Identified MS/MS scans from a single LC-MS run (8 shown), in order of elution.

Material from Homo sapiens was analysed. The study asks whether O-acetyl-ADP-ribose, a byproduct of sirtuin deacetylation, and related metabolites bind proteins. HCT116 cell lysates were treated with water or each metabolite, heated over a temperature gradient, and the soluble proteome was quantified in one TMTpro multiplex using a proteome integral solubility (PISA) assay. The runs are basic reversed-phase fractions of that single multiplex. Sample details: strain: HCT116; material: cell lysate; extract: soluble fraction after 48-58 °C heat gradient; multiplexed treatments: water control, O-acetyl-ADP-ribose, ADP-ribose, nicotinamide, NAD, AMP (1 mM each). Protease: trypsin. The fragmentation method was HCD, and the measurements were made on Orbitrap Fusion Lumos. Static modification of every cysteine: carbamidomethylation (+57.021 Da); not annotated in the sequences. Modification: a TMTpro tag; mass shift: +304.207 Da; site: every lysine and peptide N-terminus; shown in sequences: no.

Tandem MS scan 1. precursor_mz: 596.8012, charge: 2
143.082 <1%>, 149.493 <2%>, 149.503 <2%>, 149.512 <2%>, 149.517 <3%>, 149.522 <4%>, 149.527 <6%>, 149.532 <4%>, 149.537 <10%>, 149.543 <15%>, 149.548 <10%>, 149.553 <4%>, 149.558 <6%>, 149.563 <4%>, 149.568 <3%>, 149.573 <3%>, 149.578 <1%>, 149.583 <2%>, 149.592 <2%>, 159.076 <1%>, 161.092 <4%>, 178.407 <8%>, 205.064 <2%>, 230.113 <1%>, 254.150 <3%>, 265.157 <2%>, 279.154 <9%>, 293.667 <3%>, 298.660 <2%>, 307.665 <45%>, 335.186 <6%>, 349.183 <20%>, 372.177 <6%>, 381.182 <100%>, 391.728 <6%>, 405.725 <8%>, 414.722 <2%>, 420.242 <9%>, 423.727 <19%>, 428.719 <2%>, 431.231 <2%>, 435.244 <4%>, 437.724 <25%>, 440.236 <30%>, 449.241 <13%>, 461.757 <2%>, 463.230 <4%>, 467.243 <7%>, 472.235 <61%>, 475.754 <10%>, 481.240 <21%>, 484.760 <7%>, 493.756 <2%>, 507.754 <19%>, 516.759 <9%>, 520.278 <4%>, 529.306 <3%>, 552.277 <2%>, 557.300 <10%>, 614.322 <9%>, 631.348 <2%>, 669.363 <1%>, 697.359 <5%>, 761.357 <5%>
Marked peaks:
y2 161.092
b1 420.242
b2 557.300
b3 614.322
b4 761.357
b4 2+ 381.182
b5 2+ 437.724
b6 2+ 481.240
b7 2+ 516.759
b8 2+ 552.277
y2-H2O 143.082
b4-CH4SO 697.359
b4-H2O 2+ 372.177
b5-H2O 2+ 428.719
b6-H2O 2+ 472.235
b7-H2O 2+ 507.754
a2 529.306
int SA 159.076
int GM[+15.9949] 205.064
int SAA 230.113
Likeliest peptide: DHGM[+15.9949]LSAAA
Posterior probability: 99%

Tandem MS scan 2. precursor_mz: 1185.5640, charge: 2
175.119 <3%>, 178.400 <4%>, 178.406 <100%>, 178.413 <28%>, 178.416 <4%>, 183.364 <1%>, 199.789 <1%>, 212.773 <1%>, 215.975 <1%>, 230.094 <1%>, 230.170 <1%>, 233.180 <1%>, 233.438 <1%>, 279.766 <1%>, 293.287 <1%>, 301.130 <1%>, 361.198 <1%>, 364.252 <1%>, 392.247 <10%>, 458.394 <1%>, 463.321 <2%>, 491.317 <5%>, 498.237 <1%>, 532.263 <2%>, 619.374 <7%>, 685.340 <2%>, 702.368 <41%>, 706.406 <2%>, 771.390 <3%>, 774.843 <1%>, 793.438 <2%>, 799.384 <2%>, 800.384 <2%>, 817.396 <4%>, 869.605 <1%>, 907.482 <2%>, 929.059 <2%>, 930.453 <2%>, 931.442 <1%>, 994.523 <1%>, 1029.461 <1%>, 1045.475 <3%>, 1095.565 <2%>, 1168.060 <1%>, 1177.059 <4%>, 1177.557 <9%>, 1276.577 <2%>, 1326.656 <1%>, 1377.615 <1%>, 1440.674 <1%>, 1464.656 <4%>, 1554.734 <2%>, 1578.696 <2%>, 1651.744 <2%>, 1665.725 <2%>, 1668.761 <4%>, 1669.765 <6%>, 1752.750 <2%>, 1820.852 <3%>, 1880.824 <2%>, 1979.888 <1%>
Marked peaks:
y1 175.119
y2 361.198
y4 532.263
y6 702.368
y7 817.396
y8 931.442
y9 1045.475
b1 392.247
b2 491.317
b3 619.374
b4 706.406
b5 793.438
b6 907.482
b7 994.523
b8 1095.565
b13 1668.761
y6-NH3 685.340
b13-NH3 1651.744
b15-H2O 1820.852
a1 364.252
a2 463.321
prec-NH3 2+ 1177.059
prec-NH3 2+ isotope 1177.557
b13 isotope 1669.765
Likeliest peptide: SVQSSNSTTENNN[+0.9840]GLGNWR
Posterior probability: 95%

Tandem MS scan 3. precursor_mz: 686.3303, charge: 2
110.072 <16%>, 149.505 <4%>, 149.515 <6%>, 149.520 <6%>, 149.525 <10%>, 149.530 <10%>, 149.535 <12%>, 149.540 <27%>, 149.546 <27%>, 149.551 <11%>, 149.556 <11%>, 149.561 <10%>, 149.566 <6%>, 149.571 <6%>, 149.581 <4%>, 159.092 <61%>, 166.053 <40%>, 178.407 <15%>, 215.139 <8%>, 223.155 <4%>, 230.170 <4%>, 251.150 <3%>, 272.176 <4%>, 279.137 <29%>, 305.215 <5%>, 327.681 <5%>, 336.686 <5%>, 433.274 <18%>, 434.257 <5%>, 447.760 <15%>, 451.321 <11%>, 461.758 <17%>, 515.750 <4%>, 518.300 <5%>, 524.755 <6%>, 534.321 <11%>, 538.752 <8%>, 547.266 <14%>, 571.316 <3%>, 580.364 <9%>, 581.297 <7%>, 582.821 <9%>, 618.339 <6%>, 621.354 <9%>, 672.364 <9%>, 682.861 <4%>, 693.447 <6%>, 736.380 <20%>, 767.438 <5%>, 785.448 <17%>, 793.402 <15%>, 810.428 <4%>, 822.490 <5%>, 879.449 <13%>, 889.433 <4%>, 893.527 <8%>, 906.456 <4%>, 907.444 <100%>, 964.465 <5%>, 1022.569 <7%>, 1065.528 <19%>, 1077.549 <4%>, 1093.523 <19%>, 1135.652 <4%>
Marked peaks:
y1 166.053
y2 279.137
b1 433.274
b2 534.321
b3 621.354
b4 736.380
b5 793.402
b6 907.444
b7 1093.523
y2-CH4SO 215.139
b6-H2O 889.433
a6 879.449
a7 1065.528
W immonium 159.092
whole tag 305.215
Likeliest peptide: QTSDGNWLM[+15.9949]
Posterior probability: 99%

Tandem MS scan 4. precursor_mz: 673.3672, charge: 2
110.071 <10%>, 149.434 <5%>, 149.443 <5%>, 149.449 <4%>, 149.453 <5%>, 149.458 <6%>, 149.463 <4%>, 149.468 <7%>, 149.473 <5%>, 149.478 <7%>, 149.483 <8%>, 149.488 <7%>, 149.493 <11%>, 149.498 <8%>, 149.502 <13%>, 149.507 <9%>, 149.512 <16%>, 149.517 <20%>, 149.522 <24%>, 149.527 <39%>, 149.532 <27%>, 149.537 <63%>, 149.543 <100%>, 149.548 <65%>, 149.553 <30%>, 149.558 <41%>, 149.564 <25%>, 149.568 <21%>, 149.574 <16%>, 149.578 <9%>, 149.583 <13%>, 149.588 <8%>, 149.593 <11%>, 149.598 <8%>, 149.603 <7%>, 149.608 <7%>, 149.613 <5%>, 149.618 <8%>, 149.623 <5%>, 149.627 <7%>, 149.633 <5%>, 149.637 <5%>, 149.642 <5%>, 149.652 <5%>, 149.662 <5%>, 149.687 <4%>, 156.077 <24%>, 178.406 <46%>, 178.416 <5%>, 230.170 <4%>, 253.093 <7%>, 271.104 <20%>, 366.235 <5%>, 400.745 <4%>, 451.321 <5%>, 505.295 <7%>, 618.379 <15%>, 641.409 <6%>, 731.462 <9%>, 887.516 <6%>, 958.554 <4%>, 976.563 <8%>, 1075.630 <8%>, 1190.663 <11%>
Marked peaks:
y1 156.077
y2 271.104
b2 505.295
b3 618.379
b4 731.462
b7 976.563
b8 1075.630
b9 1190.663
y2-H2O 253.093
b6-H2O 887.516
b7-H2O 958.554
H immonium 110.071
Likeliest peptide: EALLSSAVDH
Posterior probability: 85%

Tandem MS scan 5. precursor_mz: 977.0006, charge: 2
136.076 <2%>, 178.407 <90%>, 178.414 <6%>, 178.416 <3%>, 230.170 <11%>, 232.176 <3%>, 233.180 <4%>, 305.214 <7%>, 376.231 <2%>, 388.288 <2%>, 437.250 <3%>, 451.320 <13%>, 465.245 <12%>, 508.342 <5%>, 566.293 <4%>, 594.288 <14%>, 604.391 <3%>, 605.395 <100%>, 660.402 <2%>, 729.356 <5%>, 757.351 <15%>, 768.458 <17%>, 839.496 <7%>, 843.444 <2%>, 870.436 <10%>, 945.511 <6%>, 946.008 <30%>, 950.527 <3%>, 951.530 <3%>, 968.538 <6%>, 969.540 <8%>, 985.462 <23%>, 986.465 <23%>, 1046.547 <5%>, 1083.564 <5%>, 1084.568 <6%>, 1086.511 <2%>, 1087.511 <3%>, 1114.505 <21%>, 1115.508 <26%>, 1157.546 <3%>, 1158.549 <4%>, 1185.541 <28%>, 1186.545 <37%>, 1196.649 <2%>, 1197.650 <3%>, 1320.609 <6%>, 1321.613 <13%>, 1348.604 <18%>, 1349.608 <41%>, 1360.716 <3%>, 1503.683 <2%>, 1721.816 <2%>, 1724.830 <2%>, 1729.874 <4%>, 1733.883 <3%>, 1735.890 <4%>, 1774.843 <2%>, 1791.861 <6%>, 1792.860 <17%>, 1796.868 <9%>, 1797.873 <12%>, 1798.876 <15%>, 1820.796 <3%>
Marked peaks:
y1 451.320
y2 508.342
y3 605.395
y4 768.458
y5 839.496
y6 968.538
y7 1083.564
y8 1196.649
b1 465.245
b2 594.288
b3 757.351
b4 870.436
b5 985.462
b6 1114.505
b7 1185.541
b8 1348.604
y6-H2O 950.527
a1 437.250
a2 566.293
a3 729.356
a6 1086.511
a7 1157.546
a8 1320.609
Y immonium 136.076
whole tag 305.214
y6-H2O isotope 951.530
b5 isotope 986.465
y7 isotope 1084.568
b6 isotope 1115.508
a7 isotope 1158.549
b7 isotope 1186.545
Likeliest peptide: CEYLDEAYPGK
Posterior probability: 99%

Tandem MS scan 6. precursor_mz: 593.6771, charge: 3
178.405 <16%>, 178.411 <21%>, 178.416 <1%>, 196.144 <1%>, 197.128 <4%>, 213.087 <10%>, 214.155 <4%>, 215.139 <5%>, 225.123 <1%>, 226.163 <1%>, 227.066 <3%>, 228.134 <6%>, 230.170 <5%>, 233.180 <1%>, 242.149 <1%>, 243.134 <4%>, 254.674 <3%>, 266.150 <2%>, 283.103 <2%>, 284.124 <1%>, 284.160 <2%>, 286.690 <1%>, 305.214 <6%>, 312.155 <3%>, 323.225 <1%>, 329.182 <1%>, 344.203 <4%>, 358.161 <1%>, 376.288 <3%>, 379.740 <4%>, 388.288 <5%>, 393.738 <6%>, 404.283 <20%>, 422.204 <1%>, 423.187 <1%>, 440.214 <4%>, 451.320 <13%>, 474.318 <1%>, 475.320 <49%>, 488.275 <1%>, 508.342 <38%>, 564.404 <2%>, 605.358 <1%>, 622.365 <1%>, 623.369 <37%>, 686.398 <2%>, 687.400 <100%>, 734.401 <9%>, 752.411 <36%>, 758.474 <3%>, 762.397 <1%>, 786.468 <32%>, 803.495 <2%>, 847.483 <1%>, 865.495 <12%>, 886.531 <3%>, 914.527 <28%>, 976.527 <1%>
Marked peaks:
y1 451.320
y1 2+ 226.163
y2 508.342
y2 2+ 254.674
y3 623.369
y4 752.411
y5 865.495
b1 404.283
b2 475.320
b4 687.400
b5 786.468
b6 914.527
y3-H2O 605.358
y4-H2O 734.401
y5-H2O 847.483
y6-NH3 976.527
y6-H2O 2+ 488.275
a1 376.288
a5 758.474
a6 886.531
int PD 213.087
int QI-CO 214.155
int IE-CO 215.139
int IE-H2O 225.123
int VQ 228.134
int QI 242.149
int IE 243.134
int APD 284.124
int PDV 312.155
int IED 358.161
int PDVQ 440.214
whole tag 305.214
Likeliest peptide: VAPDVQIEDGK
Posterior probability: 99%

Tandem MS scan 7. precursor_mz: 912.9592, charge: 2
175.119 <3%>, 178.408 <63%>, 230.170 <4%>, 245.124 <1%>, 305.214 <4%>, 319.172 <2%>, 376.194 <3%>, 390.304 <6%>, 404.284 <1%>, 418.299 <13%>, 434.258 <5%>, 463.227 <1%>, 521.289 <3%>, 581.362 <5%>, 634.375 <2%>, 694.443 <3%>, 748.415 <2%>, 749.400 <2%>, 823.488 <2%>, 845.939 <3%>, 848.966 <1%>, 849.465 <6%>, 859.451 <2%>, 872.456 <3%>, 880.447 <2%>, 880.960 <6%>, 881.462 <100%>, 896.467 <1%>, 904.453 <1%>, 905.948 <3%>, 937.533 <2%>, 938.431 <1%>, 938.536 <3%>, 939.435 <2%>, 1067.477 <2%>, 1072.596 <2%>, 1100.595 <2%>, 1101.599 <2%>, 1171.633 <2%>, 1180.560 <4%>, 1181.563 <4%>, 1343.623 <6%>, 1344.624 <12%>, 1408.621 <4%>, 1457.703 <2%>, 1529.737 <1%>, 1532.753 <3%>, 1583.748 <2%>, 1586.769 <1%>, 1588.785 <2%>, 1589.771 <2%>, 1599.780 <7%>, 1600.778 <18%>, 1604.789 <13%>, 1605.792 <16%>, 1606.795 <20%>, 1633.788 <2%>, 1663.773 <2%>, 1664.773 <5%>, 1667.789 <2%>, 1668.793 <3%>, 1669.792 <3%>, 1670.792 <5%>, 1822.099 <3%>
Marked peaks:
y1 175.119
y3 319.172
b1 418.299
b2 581.362
b3 694.443
b4 823.488
b5 937.533
b6 1100.595
b7 1171.633
y2-NH3 245.124
y9-CH4SO 938.431
y10-CH4SO 1067.477
y11-CH4SO 1180.560
y12-CH4SO 1343.623
b12-NH3 1633.788
a1 390.304
a6 1072.596
prec-CH4SO 2+ 880.960
prec-NH3 2+ 904.453
whole tag 305.214
b6 isotope 1101.599
y11-CH4SO isotope 1181.563
Likeliest peptide: IYLENYATSM[+15.9949]GSR
Posterior probability: 90%

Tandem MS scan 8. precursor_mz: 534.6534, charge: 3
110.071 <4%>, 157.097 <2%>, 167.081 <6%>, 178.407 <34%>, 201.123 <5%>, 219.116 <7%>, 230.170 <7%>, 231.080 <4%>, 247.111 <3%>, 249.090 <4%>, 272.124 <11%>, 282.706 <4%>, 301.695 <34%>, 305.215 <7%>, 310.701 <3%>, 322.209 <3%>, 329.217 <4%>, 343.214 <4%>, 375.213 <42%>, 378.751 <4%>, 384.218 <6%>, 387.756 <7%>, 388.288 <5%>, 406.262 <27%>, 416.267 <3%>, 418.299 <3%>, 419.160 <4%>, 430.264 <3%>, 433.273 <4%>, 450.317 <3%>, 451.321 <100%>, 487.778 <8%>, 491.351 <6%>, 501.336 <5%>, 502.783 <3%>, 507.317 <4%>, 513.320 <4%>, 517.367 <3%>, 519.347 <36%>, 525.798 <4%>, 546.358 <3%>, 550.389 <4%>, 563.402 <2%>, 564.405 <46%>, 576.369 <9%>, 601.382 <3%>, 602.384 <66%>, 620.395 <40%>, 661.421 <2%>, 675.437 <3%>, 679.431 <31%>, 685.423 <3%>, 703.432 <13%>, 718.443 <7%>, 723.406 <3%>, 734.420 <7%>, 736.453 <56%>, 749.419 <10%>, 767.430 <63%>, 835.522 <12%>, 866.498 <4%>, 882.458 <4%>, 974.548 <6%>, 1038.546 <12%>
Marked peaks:
y1 451.321
y2 564.405
y2 2+ 282.706
y3 679.431
y4 736.453
y5 835.522
b1 406.262
b2 519.347
b3 620.395
b4 767.430
b5 866.498
b7 1038.546
y3-H2O 661.421
y4-H2O 718.443
b2-H2O 501.336
b3-H2O 602.384
b4-CH4SO 703.432
b4-H2O 749.419
b7-CH4SO 974.548
a2 491.351
prec-CH4SO 3+ 513.320
int VG 157.097
int M[+15.9949]V-CO 219.116
int TM[+15.9949]-H2O 231.080
int M[+15.9949]V 247.111
int TM[+15.9949] 249.090
int VGD 272.124
int M[+15.9949]VGD 419.160
whole tag 305.215
Likeliest peptide: TITM[+15.9949]VGDLK
Posterior probability: 99%